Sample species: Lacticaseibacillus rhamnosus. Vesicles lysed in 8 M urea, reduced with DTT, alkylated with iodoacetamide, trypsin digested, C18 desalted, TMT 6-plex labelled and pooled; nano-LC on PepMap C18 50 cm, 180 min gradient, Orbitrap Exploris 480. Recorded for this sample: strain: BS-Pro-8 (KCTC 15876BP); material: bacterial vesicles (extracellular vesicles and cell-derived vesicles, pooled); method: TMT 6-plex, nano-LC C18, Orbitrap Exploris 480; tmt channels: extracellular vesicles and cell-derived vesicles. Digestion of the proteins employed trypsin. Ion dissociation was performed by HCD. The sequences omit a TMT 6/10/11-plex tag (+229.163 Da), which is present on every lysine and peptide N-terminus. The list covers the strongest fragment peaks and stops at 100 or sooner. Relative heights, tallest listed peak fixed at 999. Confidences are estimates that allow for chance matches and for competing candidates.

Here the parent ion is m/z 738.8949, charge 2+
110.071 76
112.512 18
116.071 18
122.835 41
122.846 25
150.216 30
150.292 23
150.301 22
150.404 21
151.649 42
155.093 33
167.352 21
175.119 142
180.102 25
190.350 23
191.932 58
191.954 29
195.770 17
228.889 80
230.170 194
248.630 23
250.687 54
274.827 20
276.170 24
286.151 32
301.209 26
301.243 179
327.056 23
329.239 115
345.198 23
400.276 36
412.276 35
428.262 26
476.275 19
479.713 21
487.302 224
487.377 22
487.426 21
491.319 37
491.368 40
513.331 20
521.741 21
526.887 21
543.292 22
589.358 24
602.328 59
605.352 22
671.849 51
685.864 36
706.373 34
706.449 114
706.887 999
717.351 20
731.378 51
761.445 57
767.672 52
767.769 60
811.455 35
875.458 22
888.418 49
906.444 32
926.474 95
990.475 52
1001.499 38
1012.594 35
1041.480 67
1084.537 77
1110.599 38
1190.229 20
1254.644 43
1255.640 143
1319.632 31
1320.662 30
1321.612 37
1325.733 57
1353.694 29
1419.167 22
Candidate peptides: {"VM[Oxidation]LGNDDLAQR": "90%"}
Modified residues: oxidation on M2
Matched intensity: 54%
Bond coverage: 7 of 10
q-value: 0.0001
Order not shown by the fragments: G4-N5, L8-Q10
Fragment assignments: 175.119 y(1), 230.170 whole tag, 286.151 y(2)-NH3, 301.243 a(1), 329.239 b(1), 412.276 b(2)-CH4SO, 476.275 b(2), 487.302 y(4), 589.358 b(3), 602.328 y(5), 706.887 parent-CH4SO 2+, 717.351 y(6), 811.455 b(6)-CH4SO, 875.458 b(6), 888.418 y(8), 926.474 b(7)-CH4SO, 990.475 b(7), 1001.499 y(9), 1084.537 y(10)-CH4SO, 1110.599 b(9)-CH4SO